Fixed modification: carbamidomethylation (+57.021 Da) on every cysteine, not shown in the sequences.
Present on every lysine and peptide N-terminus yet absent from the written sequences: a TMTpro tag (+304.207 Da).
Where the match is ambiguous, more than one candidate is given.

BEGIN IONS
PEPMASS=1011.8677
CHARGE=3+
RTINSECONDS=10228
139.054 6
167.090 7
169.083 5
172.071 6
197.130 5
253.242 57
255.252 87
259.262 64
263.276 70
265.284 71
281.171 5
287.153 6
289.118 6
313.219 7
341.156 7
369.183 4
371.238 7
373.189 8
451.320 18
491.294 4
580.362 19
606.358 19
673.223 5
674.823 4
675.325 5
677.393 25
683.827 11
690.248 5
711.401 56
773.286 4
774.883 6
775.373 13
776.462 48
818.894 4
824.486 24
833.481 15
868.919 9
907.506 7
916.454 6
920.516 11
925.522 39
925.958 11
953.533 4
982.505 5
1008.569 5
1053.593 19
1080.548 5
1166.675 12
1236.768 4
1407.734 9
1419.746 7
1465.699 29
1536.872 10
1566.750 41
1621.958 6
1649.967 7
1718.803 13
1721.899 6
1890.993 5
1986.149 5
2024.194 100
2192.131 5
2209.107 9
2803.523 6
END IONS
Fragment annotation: 711.401: y(3); 776.462: b(5); 1566.750: b(13); 925.522: y(5); 1465.699: b(12); 677.393: b(4); 824.486: y(4); 1053.593: y(6); 606.358: b(3); 580.362: y(2); 451.320: y(1); 833.481: b(6); 1166.675: y(7); 920.516: b(7); 1080.548: b(8)
Best candidate: GMIAVGSCNGDVTSTILQTIMEK
Chance of being right: 99%
Next best: none
Matched intensity: 34%; Bond coverage: 15 of 22; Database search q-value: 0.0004; Cleavage: one end was not made by the enzyme

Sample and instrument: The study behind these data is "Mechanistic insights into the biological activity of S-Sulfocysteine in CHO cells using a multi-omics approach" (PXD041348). Organism(s): Cricetulus griseus. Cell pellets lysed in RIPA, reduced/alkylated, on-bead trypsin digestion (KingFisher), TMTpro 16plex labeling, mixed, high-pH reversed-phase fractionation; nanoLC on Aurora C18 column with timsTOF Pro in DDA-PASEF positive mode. Recorded for this sample: run type: fraction series; strain: CHO-K1 GS; material: cells; extract: tryptic peptides, high pH reversed-phase fraction; fraction: fraction 4. The peptides come from proteins digested with trypsin. Which instrument? timsTOF Pro.